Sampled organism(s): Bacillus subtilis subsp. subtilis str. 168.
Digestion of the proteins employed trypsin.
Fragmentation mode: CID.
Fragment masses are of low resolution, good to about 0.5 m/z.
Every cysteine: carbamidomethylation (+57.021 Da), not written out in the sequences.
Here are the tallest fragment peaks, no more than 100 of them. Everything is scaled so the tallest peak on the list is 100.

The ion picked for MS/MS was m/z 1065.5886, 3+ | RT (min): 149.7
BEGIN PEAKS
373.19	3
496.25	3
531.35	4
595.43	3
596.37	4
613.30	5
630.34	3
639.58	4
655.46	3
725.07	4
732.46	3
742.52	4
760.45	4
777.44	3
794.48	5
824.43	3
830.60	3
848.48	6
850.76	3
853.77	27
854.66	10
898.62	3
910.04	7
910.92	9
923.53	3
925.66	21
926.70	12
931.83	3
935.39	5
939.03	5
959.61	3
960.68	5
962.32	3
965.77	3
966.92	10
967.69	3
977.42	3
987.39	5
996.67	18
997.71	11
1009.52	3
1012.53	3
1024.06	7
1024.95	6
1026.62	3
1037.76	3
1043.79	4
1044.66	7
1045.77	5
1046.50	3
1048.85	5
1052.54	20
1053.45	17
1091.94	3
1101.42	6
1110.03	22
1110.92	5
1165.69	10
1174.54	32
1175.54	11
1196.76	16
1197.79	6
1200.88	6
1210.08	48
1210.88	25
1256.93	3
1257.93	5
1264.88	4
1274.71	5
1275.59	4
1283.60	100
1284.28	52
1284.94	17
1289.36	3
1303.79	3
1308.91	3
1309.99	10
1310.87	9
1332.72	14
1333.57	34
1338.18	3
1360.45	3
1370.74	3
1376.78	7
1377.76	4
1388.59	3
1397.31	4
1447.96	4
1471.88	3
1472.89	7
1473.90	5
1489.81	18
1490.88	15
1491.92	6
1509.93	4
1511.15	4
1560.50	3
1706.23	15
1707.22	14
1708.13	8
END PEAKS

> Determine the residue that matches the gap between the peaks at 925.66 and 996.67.
Gap of 71.01 observed, consistent with residue mass 71.04 for alanine (A).

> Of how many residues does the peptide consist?
30 residues long.

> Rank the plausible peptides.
{"IGMTQVFAENGDLIPVTVIEAAPNVVLQKK": "99%"}

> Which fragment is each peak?
925.66 [y(8)], 996.67 [y(9)], 1196.76 [y(11)], 1309.99 [y(12)], 655.46 [y(12) 2+], 1509.93 [y(14)], 1706.23 [y(16)], 853.77 [y(16) 2+], 966.92 [y(18) 2+], 1052.54 [y(20) 2+], 1110.03 [y(21) 2+], 1174.54 [y(22) 2+], 1210.08 [y(23) 2+], 1283.60 [y(24) 2+], 1332.72 [y(25) 2+], 531.35 [b(5)], 630.34 [b(6)], 777.44 [b(7)], 848.48 [b(8)], 1376.78 [b(13)], 1489.81 [b(14)], 760.45 [b(7)-NH3], 1471.88 [b(14)-H2O], 926.70 [y(8) iso1], 997.71 [y(9) iso1], 1197.79 [y(11) iso1], 1310.87 [y(12) iso1], 1377.76 [b(13) iso1], 1490.88 [b(14) iso1], 1707.22 [y(16) iso1]